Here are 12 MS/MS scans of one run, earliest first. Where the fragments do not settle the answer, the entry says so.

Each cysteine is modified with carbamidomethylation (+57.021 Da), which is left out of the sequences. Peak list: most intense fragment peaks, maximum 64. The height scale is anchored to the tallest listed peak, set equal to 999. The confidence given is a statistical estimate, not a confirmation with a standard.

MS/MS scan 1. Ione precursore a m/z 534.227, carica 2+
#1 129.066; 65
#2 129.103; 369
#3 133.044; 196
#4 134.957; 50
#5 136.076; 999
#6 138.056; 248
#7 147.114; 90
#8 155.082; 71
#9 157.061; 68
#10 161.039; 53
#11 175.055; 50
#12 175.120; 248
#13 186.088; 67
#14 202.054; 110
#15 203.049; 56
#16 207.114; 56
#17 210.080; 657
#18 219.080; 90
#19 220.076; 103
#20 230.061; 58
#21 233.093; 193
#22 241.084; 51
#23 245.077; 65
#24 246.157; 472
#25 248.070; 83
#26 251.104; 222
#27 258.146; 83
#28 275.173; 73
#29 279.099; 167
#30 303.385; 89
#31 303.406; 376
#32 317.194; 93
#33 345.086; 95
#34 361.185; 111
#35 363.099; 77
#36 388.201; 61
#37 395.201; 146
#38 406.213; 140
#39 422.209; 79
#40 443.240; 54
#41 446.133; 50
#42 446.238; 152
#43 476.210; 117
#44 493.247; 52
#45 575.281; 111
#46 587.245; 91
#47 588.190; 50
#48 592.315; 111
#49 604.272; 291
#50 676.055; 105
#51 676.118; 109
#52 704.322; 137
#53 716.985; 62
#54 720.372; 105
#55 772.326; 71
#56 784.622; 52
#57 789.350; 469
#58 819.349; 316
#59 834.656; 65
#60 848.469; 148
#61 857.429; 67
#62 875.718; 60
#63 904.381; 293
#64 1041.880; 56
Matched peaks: 175.12 -> y1 +R; 246.16 -> y2 +A; 361.19 -> y3 +D; 476.21 -> y4 +D; 604.27 -> y5 +Q; 789.35 -> y7 +GQ; 904.38 -> y8 +D; 279.10 -> b2 +YD; 587.25 -> y5-NH3; 772.33 -> y7-NH3; 251.10 -> a2; 136.08 -> imm(Y)
Assignment: YDGQQDDAR 99%

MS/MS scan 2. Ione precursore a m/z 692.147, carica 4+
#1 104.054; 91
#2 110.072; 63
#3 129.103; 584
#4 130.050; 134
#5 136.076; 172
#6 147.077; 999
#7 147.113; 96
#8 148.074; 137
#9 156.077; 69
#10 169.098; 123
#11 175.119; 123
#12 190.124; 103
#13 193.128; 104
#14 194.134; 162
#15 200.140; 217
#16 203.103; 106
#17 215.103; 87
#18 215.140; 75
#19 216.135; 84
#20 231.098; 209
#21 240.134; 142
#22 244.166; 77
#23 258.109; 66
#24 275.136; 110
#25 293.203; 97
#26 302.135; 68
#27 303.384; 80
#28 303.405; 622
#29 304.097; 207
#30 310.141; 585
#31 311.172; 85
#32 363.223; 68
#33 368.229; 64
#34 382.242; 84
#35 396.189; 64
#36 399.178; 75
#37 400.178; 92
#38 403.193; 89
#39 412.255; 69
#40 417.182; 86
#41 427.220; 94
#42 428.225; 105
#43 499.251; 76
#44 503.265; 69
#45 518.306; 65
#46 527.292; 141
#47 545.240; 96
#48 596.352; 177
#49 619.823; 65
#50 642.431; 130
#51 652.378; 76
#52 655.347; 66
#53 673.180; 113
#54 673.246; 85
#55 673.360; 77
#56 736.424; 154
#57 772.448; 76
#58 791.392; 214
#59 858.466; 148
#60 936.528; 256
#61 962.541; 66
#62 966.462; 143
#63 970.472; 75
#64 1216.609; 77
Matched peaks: 175.12 -> y1 +R; 596.35 -> y5; 936.53 -> y8 +PKD; 652.38 -> y12^2; 736.42 -> y14^2 +PA; 962.54 -> y20^2; 231.10 -> b2 +TE; 302.14 -> b3 +A; 368.23 -> y3-NH3; 203.10 -> a2
Assignment: TEAKPVSKPAAAAAPAPAAKPKDNPLPR at M+1 90%

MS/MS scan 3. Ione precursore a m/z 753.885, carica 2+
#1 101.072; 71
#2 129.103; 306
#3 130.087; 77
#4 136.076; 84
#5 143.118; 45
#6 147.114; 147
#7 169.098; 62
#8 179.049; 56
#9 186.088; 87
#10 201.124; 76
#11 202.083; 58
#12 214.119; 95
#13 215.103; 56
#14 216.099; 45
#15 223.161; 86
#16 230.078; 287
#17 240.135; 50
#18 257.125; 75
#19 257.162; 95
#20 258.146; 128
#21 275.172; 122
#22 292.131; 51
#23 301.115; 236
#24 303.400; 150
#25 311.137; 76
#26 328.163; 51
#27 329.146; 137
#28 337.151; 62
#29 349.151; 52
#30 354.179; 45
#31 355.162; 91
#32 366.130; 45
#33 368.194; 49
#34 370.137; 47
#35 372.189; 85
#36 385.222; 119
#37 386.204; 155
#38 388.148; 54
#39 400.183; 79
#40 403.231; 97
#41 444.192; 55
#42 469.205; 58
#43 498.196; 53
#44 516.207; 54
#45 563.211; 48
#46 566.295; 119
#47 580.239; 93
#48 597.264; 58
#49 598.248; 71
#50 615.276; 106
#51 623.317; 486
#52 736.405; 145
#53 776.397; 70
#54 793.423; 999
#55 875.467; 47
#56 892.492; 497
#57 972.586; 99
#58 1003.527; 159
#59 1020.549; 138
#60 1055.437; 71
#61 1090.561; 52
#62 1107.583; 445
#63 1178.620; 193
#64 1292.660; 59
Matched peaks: 147.11 -> y1 +K; 275.17 -> y2 +Q; 403.23 -> y3 +Q; 566.30 -> y4 +Y; 623.32 -> y5 +G; 736.41 -> y6 +L; 793.42 -> y7 +G; 892.49 -> y8 +V; 1020.55 -> y9 +Q; 1107.58 -> y10 +S; 1178.62 -> y11 +A; 1292.66 -> y12 +N; 215.10 -> b2 +VN[Deamidated]; 329.15 -> b3 +N; 400.18 -> b4 +A; 615.28 -> b6 +SQ; 129.10 -> y1-H2O; 130.09 -> y1-NH3; 257.16 -> y2-H2O; 258.15 -> y2-NH3; 385.22 -> y3-H2O; 386.20 -> y3-NH3; 776.40 -> y7-NH3; 875.47 -> y8-NH3; 1003.53 -> y9-NH3; 1090.56 -> y10-NH3; 311.14 -> b3-H2O; 469.21 -> b5-H2O; 597.26 -> b6-H2O; 598.25 -> b6-NH3; 372.19 -> a4; 186.09 -> internal NA; 202.08 -> internal N[Deamidated]N-CO; 216.10 -> internal SQ; 230.08 -> internal N[Deamidated]N; 257.13 -> internal QQ; 292.13 -> internal YQ; 301.12 -> internal N[Deamidated]NA; 349.15 -> internal GYQ; 388.15 -> internal N[Deamidated]NAS; 101.07 -> imm(Q); 136.08 -> imm(Y)
Assignment: VN[Deamidated]NASQVGLGYQQK 95%

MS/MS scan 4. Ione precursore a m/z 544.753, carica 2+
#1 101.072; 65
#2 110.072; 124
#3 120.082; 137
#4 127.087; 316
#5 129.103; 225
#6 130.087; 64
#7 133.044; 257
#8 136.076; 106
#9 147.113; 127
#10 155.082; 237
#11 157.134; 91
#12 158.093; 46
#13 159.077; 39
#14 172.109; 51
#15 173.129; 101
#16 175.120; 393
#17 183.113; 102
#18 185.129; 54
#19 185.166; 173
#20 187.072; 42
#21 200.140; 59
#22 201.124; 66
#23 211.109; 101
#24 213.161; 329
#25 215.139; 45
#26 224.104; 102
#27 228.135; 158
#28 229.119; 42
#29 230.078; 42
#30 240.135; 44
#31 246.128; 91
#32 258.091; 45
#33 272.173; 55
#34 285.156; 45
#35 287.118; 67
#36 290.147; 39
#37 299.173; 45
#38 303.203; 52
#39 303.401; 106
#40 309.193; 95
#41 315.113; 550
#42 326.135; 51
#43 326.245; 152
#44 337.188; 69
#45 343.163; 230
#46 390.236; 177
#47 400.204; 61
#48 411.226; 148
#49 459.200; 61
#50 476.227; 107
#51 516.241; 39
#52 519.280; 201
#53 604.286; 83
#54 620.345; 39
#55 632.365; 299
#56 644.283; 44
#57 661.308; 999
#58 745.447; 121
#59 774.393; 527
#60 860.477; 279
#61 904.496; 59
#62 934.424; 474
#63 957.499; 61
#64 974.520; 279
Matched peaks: 175.12 -> y1 +R; 290.15 -> y2 +D; 476.23 -> y3 +W; 604.29 -> y4 +Q; 661.31 -> y5 +G; 774.39 -> y6 +I; 934.42 -> y7 +C; 516.24 -> y8^2 +P; 155.08 -> b2 +GP; 315.11 -> b3 +C; 158.09 -> y1-NH3; 459.20 -> y3-NH3; 644.28 -> y5-NH3; 127.09 -> a2; 287.12 -> a3; 258.09 -> internal PC; 299.17 -> internal IGQ; 101.07 -> imm(Q); 133.04 -> imm(C(cam))
Assignment: GPCIGQWDR 99%

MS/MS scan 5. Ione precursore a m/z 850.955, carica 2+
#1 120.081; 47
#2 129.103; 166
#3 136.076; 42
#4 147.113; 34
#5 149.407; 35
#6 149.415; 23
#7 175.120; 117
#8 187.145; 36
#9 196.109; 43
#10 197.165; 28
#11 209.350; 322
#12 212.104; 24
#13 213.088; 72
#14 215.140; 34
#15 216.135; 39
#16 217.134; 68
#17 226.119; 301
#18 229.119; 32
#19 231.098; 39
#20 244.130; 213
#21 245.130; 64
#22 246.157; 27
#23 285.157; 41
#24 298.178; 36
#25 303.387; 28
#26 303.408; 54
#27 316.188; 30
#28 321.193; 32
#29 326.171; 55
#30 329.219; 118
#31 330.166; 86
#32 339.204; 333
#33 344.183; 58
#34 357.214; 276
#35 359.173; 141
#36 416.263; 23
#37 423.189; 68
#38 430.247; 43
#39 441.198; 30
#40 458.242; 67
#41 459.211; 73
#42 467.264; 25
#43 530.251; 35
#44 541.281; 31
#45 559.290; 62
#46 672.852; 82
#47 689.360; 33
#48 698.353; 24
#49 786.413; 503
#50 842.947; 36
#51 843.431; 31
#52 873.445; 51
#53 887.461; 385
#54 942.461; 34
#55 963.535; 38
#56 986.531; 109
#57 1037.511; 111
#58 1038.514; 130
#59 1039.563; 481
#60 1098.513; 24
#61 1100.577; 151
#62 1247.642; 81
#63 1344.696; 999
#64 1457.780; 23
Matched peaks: 175.12 -> y1 +R; 416.26 -> y3 +QI; 689.36 -> y6 +GSE; 786.41 -> y7 +P; 887.46 -> y8 +T; 986.53 -> y9 +V; 1100.58 -> y10 +N; 1247.64 -> y11 +F; 1344.70 -> y12 +P; 672.85 -> y12^2; 1457.78 -> y13 +I; 244.13 -> b2 +[Formyl]-SK; 357.21 -> b3 +I; 226.12 -> b2-H2O; 339.20 -> b3-H2O; 698.35 -> b6-NH3; 216.14 -> a2; 329.22 -> a3; 217.13 -> internal PF-CO; 245.13 -> internal PF; 298.18 -> internal VTP; 359.17 -> internal PFN; 458.24 -> internal PFNV; 559.29 -> internal PFNVT; 120.08 -> imm(F)
Assignment: [Formyl]-SKIPFNVTPGSEQIR 70% or S[Formyl]KIPFNVTPGSEQIR 10% or SK[Formyl]IPFNVTPGSEQIR 5%

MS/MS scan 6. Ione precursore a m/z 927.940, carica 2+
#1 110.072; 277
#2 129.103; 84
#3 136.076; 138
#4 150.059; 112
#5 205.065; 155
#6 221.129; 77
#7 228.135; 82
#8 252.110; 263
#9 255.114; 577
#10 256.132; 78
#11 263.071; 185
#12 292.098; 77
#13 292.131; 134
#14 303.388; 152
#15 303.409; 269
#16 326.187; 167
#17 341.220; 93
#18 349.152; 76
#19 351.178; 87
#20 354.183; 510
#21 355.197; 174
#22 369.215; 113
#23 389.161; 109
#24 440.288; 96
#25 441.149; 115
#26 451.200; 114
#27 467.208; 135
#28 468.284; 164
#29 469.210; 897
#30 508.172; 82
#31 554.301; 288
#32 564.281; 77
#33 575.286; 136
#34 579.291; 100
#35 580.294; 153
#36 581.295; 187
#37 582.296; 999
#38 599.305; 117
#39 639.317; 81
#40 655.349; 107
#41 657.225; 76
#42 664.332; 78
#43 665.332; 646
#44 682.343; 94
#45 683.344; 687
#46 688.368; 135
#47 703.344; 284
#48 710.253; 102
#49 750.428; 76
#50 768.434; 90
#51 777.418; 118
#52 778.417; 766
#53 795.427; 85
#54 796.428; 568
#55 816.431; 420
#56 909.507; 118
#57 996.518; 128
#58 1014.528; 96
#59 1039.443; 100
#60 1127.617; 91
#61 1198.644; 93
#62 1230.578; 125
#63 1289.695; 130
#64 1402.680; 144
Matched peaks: 150.06 -> y1 +M; 441.15 -> y4 +M[Oxidation]GS; 657.23 -> y6 +TD; 1039.44 -> y10; 369.22 -> b4; 468.28 -> b5 +V; 688.37 -> b7 +GY; 816.43 -> b8 +Q; 1014.53 -> b10 +PT; 1127.62 -> b11 +L; 1198.64 -> b12 +A; 710.25 -> y7-H2O; 996.52 -> b10-H2O; 341.22 -> a4; 440.29 -> a5; 136.08 -> imm(Y)
Assignment: IPSAVGYQPTLATDM[Oxidation]GSM 90%

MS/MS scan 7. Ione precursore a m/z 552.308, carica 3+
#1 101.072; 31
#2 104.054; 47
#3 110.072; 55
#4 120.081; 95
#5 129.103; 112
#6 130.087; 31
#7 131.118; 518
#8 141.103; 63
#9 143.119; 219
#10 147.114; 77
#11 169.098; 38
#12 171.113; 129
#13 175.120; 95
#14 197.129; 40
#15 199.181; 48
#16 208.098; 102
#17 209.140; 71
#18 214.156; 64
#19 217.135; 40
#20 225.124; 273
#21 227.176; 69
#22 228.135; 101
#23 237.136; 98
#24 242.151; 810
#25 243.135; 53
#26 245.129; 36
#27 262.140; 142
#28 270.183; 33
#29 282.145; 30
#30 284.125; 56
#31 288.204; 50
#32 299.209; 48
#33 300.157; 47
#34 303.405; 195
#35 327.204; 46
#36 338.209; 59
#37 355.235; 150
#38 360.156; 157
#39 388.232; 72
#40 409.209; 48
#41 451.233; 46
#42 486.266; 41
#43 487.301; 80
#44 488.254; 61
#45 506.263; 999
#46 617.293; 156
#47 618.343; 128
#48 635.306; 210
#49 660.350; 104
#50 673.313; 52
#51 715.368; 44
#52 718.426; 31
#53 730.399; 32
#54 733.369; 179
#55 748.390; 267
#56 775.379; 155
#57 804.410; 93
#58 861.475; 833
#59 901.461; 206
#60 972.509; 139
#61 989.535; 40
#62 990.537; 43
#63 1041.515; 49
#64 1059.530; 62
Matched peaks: 175.12 -> y1 +R; 388.23 -> y3 +NV; 487.30 -> y4 +V; 618.34 -> y5 +M; 733.37 -> y6 +D; 804.41 -> y7 +A; 901.46 -> y8 +P; 451.23 -> y8^2; 1059.53 -> y10 +GT; 171.11 -> b2 +GL; 270.18 -> b3 +V; 327.20 -> b4 +G; 1041.52 -> y10-H2O; 143.12 -> a2; 299.21 -> a4; 104.05 -> imm(M)
Assignment: GLVGGIVGTPADMVNVR 99%

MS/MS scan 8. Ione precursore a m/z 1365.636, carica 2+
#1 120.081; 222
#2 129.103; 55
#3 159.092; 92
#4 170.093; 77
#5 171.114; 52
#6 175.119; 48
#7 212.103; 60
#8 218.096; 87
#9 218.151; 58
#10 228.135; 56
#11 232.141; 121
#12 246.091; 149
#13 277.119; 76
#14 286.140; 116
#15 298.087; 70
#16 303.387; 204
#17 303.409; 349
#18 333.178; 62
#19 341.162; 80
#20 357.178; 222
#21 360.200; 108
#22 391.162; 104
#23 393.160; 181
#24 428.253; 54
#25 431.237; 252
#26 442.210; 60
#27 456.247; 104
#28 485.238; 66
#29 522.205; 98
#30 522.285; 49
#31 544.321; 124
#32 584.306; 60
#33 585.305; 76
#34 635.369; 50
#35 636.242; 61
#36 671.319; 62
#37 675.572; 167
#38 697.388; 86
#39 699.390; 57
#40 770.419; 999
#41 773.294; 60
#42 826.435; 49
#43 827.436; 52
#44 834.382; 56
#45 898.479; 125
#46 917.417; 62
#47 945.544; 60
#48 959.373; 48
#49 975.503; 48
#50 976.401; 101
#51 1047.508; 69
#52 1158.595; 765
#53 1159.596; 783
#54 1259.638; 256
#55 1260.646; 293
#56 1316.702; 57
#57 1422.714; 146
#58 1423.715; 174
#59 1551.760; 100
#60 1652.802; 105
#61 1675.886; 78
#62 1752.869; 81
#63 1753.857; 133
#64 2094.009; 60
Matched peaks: 175.12 -> y1 +R; 232.14 -> y2 +G; 360.20 -> y3 +Q; 431.24 -> y4 +A; 544.32 -> y5 +I; 770.42 -> y7 +PE; 898.48 -> y8 +Q; 1158.60 -> y10 +PY; 1259.64 -> y11 +T; 1422.71 -> y12 +Y; 1551.76 -> y13 +Q[Deamidated]; 1652.80 -> y14 +T; 1753.86 -> y15 +T; 2094.01 -> y18 +PGW; 1047.51 -> y18^2; 246.09 -> b2 +NM; 393.16 -> b3 +F; 522.21 -> b4 +E; 636.24 -> b5 +N; 976.40 -> b8 +PGW; 773.29 -> b7-NH3; 959.37 -> b8-NH3; 218.10 -> a2; 212.10 -> internal NP; 277.12 -> internal FE; 341.16 -> internal PGW; 391.16 -> internal FEN; 442.21 -> internal PGWT; 120.08 -> imm(F); 159.09 -> imm(W); 1159.60 -> y10 iso1; 1260.65 -> y11 iso1; 1423.72 -> y12 iso1
Assignment: NMFENPGWTTQ[Deamidated]YTPYQPEIAQGR at M+1 85% or something unlisted 15%

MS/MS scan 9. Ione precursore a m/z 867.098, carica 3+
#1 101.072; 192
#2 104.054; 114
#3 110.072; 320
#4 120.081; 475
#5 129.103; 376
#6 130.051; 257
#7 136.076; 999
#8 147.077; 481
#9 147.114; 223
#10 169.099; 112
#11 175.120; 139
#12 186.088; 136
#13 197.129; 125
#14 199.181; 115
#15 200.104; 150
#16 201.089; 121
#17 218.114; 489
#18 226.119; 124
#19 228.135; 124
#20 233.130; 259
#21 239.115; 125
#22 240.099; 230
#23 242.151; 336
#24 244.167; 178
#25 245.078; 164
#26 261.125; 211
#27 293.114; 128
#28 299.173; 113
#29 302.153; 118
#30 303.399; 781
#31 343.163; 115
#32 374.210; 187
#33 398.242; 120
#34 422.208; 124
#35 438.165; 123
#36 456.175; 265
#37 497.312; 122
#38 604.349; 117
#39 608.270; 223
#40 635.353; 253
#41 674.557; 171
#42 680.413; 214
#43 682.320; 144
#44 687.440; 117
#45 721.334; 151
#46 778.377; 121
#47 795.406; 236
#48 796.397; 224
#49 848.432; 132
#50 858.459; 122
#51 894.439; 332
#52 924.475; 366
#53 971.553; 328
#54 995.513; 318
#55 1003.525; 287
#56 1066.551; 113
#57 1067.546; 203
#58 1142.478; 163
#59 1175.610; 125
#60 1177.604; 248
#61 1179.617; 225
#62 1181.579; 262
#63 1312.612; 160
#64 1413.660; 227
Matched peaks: 147.11 -> y1 +K; 924.48 -> y8; 995.51 -> y9 +A; 1066.55 -> y10 +A; 1181.58 -> y11 +D; 1312.61 -> y12 +M; 1413.66 -> y13 +T; 129.10 -> y1-H2O; 239.12 -> b2-H2O; 240.10 -> b2-NH3; 456.18 -> b4-NH3; 682.32 -> b6-H2O; 795.41 -> b7-H2O; 101.07 -> a1; 200.10 -> internal AAG; 226.12 -> internal AGP; 343.16 -> internal DIN; 374.21 -> internal LPY; 104.05 -> imm(M); 110.07 -> imm(H); 136.08 -> imm(Y)
Assignment: QQTDINLPYLTMDAAGPQHMNLK 90%

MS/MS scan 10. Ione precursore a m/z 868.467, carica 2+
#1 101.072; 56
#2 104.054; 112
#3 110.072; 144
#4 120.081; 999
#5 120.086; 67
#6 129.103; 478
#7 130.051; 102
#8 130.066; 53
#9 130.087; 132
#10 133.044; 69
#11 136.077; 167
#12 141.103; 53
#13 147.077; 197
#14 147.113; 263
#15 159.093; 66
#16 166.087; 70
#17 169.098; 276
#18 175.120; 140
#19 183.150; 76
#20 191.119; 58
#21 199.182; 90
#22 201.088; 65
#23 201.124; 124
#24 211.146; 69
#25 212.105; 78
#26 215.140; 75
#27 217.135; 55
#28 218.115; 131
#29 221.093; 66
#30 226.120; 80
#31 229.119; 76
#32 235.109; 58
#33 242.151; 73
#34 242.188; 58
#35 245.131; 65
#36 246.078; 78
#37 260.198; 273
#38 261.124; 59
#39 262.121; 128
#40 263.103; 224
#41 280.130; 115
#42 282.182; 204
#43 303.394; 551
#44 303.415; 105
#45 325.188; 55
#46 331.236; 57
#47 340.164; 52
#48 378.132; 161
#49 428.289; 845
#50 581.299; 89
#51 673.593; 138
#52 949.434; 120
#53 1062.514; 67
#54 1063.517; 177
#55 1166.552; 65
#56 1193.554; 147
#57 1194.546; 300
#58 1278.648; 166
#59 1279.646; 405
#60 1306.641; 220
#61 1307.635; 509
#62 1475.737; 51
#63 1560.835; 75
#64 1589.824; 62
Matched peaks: 147.11 -> y1 +K; 260.20 -> y2 +L; 331.24 -> y3 +A; 428.29 -> y4 +P; 949.43 -> b8; 1062.51 -> b9 +I; 1193.55 -> b10 +M; 1306.64 -> b11 +I; 129.10 -> y1-H2O; 130.09 -> y1-NH3; 242.19 -> y2-H2O; 1278.65 -> a11; 282.18 -> internal IPA; 104.05 -> imm(M); 120.08 -> imm(F); 133.04 -> imm(C(cam)); 1063.52 -> b9 iso1; 1279.65 -> a11 iso1; 1307.64 -> b11 iso1
Assignment: RFGLEGCEIMIPALK at M+2 99%

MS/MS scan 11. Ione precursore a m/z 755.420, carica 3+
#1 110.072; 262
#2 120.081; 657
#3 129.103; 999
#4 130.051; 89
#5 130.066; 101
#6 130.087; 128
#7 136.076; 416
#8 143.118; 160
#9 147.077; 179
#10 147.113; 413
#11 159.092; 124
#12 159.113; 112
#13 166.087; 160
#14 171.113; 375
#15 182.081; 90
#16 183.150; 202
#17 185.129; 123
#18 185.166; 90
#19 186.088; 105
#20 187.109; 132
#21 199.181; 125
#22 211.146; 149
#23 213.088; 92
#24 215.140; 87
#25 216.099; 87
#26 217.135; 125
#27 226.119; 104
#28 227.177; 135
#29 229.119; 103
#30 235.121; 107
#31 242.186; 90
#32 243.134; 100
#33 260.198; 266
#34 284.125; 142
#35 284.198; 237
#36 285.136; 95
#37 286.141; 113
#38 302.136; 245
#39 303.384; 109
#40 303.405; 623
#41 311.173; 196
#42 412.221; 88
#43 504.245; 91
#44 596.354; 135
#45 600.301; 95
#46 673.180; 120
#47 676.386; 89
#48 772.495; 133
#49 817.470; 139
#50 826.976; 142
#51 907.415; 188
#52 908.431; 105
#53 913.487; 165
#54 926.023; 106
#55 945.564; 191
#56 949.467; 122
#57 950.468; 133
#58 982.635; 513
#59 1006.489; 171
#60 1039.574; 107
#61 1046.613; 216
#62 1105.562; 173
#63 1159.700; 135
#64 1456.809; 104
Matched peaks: 147.11 -> y1 +K; 260.20 -> y2 +L; 817.47 -> y7; 945.56 -> y8 +K; 1046.61 -> y9 +T; 1159.70 -> y10 +I; 1039.57 -> y19^2; 187.11 -> b2 +VS; 302.14 -> b3 +D; 600.30 -> b6 +LGQ; 907.42 -> b9 +VGE[Cation:Na]; 1006.49 -> b10 +V; 1105.56 -> b11 +V; 129.10 -> y1-H2O; 130.09 -> y1-NH3; 242.19 -> y2-H2O; 284.13 -> b3-H2O; 159.11 -> a2; 286.14 -> internal DLG
Assignment: VSDLGQVGEVVITKDDTLLLK and a sodium ion in place of a proton (+21.982 Da), position not fixed by the fragments 90%

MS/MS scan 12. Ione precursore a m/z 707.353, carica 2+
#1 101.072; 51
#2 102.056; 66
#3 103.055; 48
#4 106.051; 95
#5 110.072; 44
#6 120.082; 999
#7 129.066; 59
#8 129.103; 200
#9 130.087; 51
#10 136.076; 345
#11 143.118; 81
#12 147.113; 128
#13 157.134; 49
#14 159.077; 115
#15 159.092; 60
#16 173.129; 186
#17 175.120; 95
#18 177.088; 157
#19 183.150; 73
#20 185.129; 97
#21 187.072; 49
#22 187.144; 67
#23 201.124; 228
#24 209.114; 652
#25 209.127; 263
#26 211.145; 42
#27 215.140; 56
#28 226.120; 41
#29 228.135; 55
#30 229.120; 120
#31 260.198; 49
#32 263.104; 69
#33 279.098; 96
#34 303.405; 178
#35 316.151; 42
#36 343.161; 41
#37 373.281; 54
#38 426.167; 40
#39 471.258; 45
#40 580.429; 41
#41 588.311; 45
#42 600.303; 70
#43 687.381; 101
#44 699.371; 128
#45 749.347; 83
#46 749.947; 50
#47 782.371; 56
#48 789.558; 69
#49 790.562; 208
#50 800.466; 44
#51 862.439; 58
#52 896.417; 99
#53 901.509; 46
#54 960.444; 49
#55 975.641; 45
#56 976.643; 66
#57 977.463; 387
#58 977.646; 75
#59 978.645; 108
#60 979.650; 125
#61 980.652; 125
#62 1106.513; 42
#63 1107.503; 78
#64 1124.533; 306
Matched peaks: 106.05 -> y1 +S; 177.09 -> y2 +A; 229.12 -> b2 +DL; 343.16 -> b3 +N; 471.26 -> b4 +K; 600.30 -> b5 +E; 699.37 -> b6 +V; 862.44 -> b7 +Y; 977.46 -> b8 +D; 1124.53 -> b9 +F; 159.08 -> y2-H2O; 960.44 -> b8-NH3; 1106.51 -> b9-H2O; 1107.50 -> b9-NH3; 201.12 -> a2; 157.13 -> internal LA-CO; 185.13 -> internal LA; 228.14 -> internal LN; 263.10 -> internal DF; 279.10 -> internal YD; 426.17 -> internal YDF; 102.06 -> imm(E); 120.08 -> imm(F); 136.08 -> imm(Y)
Assignment: DLNKEVYDFLAS 99%

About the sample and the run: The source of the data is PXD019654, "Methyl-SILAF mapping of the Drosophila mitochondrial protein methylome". Species: Drosophila melanogaster. Peptides were produced with trypsin as the protease. Fragmentation: HCD.